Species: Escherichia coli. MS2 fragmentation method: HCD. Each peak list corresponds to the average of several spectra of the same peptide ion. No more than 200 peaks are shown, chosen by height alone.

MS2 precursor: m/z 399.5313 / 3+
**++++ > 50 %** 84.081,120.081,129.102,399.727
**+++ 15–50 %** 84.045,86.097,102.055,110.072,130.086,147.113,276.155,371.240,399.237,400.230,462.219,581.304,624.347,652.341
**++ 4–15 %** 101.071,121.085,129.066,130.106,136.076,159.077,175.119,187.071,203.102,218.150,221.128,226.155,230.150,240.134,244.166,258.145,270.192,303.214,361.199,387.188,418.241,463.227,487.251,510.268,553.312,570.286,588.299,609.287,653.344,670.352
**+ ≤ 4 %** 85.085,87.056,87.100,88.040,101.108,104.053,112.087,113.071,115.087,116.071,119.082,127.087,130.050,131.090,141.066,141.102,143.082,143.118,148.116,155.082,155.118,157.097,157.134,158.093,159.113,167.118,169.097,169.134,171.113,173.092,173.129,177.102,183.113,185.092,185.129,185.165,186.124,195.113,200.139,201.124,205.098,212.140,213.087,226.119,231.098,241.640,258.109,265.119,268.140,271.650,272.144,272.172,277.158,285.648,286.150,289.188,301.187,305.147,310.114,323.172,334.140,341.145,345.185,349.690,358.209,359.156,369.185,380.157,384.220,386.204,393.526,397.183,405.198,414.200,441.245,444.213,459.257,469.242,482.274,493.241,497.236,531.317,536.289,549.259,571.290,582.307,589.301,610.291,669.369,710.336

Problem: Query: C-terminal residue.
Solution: Lysine (K)

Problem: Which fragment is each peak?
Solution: imm. E-H2O (84.045), imm. K-NH3 (84.081), imm. K-NH3 isotope (85.085), imm. K (101.108), imm. E (102.055), imm. F (120.081), imm. F isotope (121.085), y1-H2O+ (129.102), y1-NH3+ (130.086), y1-H2O+ isotope (130.106), y1-NH3+ isotope (131.090), y1+ (147.113), y1+ isotope (148.116), y3++ (203.102), b2-H2O+ (212.140), b2+ (230.150), internal AGE (258.109), y2-H2O+ (258.145), y2+ (276.155), y2+ isotope (277.158), b6-H2O++ (285.648), b6-H2O++ isotope (286.150), b3+ (301.187), y5++ (305.147), internal FGE (334.140), b4+ (358.209), internal AGET (359.156), internal KAGE (386.204), y3-H2O+ (387.188), precursor-H2O+++ (393.526), y3+ (405.198), y4-H2O+ (444.213), a5+ (459.257), y4+ (462.219), y4+ isotope (463.227), b5-H2O+ (469.242), b5+ (487.251), b6-H2O+ (570.286), b6-H2O+ isotope (571.290), b6+ (588.299), b6+ isotope (589.301), y5+ (609.287), y5+ isotope (610.291), y6+ (710.336)

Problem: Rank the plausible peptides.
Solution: TKAGETFGEEK, 99%

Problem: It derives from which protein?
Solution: Phosphoenolpyruvate-protein phosphotransferase (ptsI, P08839), residues 59 to 69.

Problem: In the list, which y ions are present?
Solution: y1, y2, y3, y4, y5 and y6.

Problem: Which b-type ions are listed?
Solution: b2, b3, b4, b5 and b6.

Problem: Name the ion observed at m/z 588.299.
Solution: mz=588.299; ion=b6+; description=the first 6 residues (TKAGET), charge 1+